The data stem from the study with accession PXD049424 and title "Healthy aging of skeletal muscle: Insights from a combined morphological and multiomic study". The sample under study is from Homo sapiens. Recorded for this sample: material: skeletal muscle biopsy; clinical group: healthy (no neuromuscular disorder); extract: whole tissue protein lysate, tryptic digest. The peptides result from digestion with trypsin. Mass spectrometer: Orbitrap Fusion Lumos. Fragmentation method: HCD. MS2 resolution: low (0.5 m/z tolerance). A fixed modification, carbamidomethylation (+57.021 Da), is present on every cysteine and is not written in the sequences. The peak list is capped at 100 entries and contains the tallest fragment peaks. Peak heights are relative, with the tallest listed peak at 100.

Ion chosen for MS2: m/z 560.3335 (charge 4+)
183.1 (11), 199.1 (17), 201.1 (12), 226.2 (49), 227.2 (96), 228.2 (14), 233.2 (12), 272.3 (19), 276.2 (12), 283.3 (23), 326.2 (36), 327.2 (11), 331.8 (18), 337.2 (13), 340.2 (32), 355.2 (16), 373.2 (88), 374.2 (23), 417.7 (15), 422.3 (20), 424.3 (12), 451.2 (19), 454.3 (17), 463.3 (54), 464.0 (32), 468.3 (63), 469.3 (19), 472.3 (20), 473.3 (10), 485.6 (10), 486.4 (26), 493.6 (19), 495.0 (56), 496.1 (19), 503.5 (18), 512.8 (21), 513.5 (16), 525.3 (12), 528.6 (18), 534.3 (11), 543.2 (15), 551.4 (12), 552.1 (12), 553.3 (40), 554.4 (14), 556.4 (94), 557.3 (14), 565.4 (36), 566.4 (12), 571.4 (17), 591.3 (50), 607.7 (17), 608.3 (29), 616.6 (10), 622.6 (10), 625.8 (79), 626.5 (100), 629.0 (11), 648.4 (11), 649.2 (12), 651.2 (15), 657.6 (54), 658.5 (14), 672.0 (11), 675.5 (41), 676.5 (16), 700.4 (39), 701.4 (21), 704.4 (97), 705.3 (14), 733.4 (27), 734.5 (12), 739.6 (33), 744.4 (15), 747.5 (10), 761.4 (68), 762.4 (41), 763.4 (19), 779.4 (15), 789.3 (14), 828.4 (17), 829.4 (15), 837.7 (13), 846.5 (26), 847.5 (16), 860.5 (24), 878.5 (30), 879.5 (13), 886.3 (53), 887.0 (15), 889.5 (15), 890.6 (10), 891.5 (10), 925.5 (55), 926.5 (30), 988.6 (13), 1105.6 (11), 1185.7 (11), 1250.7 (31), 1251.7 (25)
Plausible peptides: {"KPELPPVKVPEVPKEVVPEK": 0.99}
Modified residues: none; Calculated mass: 2237.3035 Da; Precursor error: +0.6 ppm; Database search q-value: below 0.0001; Protein's organism: Homo sapiens; Precursor neutral mass: 2237.305 Da; Residues whose order the peaks leave open: P10-E11, E19-K20
Assigned peaks:
- 276.2: y(2)+
- 373.2: y(3)+
- 472.3: y(4)+
- 571.4: y(5)+
- 700.4: y(6)+
- 828.4: y(7)+
- 925.5: y(8)+
- 463.3: y(8)++
- 512.8: y(9)++
- 1250.7: y(11)+
- 625.8: y(11)++
- 675.5: y(12)++
- 739.6: y(13)++
- 837.7: y(15)++
- 886.3: y(16)++
- 591.3: y(16)+++
- 704.4: y(19)+++
- 226.2: b(2)+
- 355.2: b(3)+
- 468.3: b(4)+
- 565.4: b(5)+
- 283.3: b(5)++
- 331.8: b(6)++
- 761.4: b(7)+
- 889.5: b(8)+
- 988.6: b(9)+
- 495.0: b(9)++
- 608.3: b(11)++
- 657.6: b(12)++
- 454.3: y(4)-H2O+
- 337.2: b(3)-H2O+
- 744.4: b(7)-NH3+
- 733.4: a(7)+
- 374.2: y(3)+ iso1
- 469.3: b(4)+ iso1
- 566.4: b(5)+ iso1
- 701.4: y(6)+ iso1
- 762.4: b(7)+ iso1
- 890.6: b(8)+ iso1
- 926.5: y(8)+ iso1
- 1251.7: y(11)+ iso1